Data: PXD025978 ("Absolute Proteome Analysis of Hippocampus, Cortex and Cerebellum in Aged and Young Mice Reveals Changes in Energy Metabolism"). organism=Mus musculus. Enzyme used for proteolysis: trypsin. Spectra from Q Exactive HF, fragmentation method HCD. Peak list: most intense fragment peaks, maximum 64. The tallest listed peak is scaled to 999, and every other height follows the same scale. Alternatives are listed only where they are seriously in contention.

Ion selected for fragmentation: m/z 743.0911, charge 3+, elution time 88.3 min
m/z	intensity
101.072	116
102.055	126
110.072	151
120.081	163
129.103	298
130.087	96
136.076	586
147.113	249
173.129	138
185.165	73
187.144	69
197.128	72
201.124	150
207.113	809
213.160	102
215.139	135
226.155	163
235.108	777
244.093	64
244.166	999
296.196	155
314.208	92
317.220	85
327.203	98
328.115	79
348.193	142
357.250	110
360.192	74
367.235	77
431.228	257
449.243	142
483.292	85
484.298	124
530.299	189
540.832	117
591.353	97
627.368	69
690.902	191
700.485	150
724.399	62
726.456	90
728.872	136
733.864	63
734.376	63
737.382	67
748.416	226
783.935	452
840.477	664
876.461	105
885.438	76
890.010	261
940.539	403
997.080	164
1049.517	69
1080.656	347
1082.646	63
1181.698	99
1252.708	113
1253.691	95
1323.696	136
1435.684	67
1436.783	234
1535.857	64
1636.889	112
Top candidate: AYLTVLADQATPTNRLAALPK
Confidence in the match: 99%
Modified residues: none | Explained intensity: 76% | Protein: Neurofascin (Nfasc, Q810U3) | Taxon: Mus musculus | Observed mass: 2226.251 Da
Peak labels: immonium Q at 101.072; y1-H2O at 129.103; y1-NH3 at 130.087; immonium Y at 136.076; y1 at 147.113; internal-TV-CO at 173.129; internal-VL-CO at 185.165; internal-LT-CO at 187.144; internal-LT-H2O at 197.128; internal-TV at 201.124; a2 at 207.113; internal-VL at 213.160; internal-LT at 215.139; y2-H2O at 226.155; b2 at 235.108; internal-DQ at 244.093; y2 at 244.166; internal-LTV-H2O at 296.196; internal-LTV at 314.208; b3 at 348.193; y3 at 357.250; b4-H2O at 431.228; b4 at 449.243; b5-H2O at 530.299; y10²⁺ at 540.832; y11²⁺ at 591.353; y13²⁺ at 690.902; y14²⁺ at 748.416; y15²⁺ at 783.935; y16²⁺ at 840.477; y17²⁺ at 890.010; y18²⁺ at 940.539; y19²⁺ at 997.080; y10 at 1080.656; y11 at 1181.698